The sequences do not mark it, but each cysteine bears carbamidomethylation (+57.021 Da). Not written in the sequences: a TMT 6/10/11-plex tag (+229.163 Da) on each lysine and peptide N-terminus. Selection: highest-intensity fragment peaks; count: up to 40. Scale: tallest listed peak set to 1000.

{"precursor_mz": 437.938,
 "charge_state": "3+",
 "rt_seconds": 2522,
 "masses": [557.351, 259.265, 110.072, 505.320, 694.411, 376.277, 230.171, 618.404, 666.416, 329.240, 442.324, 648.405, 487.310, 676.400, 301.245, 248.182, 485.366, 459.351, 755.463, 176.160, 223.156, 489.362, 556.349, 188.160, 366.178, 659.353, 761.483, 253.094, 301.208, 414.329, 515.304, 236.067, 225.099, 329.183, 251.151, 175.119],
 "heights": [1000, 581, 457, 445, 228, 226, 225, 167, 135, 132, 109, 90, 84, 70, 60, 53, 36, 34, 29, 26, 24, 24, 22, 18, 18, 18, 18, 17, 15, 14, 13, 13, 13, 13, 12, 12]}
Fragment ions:
b3 557.35
imm H 110.07
y2 505.32
b4 694.41
y1 376.28
intact tag 230.17
y3 618.40
a4 666.42
b1 329.24
b2 442.32
y2-H2O 487.31
b4-H2O 676.40
a1 301.25
y4 755.46
int HI-CO 223.16
int LDH 366.18
int DH 253.09
a2 414.33
int DH-CO 225.10
int HI 251.15
Candidate peptides:
* VLDHIEK [99%]
Theoretical neutral mass: 1310.7964 Da
Intensity explained: 78%
Cleavages seen: 6 of 6
Protein: ATP-dependent RNA helicase DbpA (dbpA, P42305)

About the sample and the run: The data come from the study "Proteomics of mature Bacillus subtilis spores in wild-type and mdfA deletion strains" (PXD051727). Organism(s): Bacillus subtilis PY79. Experimental condition: strain: PY79; material: mature spores; extract: high pH reversed-phase peptide fraction; fraction: 4. For digestion, trypsin was used. Spectrometer: Orbitrap Fusion.